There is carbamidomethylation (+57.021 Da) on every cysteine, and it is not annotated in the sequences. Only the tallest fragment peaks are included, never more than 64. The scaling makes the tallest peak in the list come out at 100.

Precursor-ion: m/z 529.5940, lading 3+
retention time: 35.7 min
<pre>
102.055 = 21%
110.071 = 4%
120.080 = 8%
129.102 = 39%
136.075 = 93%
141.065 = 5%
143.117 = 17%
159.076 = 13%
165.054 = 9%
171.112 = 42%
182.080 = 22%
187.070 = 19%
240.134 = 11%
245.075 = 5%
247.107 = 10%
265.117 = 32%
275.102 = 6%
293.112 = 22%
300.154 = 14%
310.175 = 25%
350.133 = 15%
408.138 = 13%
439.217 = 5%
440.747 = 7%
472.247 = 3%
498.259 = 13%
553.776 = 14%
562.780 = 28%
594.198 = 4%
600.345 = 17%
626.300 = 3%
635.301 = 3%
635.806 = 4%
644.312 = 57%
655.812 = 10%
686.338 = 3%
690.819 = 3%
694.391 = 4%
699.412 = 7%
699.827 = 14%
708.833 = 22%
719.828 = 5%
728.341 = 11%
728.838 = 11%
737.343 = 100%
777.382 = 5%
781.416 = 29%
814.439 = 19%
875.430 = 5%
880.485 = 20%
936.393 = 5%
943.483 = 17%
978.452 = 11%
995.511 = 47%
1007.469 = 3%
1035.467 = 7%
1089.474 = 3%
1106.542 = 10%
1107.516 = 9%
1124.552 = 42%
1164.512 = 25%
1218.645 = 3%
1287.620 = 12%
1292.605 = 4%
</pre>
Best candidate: LGEYEDVSRVEKY [99%]
Modifications: none; Formula: C70H107N17O25; Calculated monoisotopic mass: 1585.7624 Da; Protein: Tubulin-folding cofactor B (TBCB, Q99426); Location: 95-107; Neutral mass: 1585.760 Da
Peak annotations:
* 737.343 = y12^2+
* 136.075 = Y immonium
* 644.312 = y10^2+
* 995.511 = y8
* 1124.552 = y9
* 171.112 = b2
* 265.117 = int EY-28
* 781.416 = y6
* 562.780 = y9^2+
* 310.175 = y2
* 293.112 = int EY
* 708.833 = y11^2+
* 182.080 = y1
* 102.055 = E immonium
* 880.485 = y7
* 187.070 = int GE
* 143.117 = a2
* 350.133 = int GEY
* 553.776 = y9-18^2+
* 699.827 = y11-18^2+
* 300.154 = b3
* 408.138 = int YED
* 159.076 = int GE-28
* 498.259 = y8^2+
* 1287.620 = y10
* 728.838 = y12-18^2+ isotope
* 728.341 = y12-18^2+
* 1106.542 = y9-18
* 440.747 = y7^2+
* 275.102 = int EY-18
* 439.217 = y3
* 245.075 = int ED
* 694.391 = y5
* 635.806 = y10-18^2+ isotope
* 635.301 = y10-18^2+
* 472.247 = int SRVE

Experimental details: This one is from Homo sapiens. Peptides were fragmented with HCD.